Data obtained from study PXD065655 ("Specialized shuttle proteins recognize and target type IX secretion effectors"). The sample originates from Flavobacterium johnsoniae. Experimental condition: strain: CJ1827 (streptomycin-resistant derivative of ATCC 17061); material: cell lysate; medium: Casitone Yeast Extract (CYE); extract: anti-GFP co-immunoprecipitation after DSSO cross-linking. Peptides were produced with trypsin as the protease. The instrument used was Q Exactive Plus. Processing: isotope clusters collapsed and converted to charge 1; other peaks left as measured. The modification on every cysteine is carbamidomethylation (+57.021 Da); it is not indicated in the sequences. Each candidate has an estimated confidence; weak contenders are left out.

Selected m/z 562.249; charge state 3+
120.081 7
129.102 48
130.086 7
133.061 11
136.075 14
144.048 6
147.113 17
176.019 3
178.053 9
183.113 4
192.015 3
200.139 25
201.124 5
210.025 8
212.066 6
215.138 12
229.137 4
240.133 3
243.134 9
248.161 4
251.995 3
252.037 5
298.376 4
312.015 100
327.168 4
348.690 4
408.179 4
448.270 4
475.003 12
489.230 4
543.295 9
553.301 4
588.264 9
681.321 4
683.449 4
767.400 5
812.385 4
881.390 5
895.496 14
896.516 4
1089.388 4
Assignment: YTESISEGEQNNDAK
Probability correct: 0.60
Other possibilities: none of these, 0.40
Observed mass: 1683.725 Da
What each peak is: 147.113 [y(1)], 681.321 [b(6)], 129.102 [y(1)-18], 130.086 [y(1)-17], 200.139 [y(2)-18], 201.124 [y(2)-17], 136.075 [imm(Y)]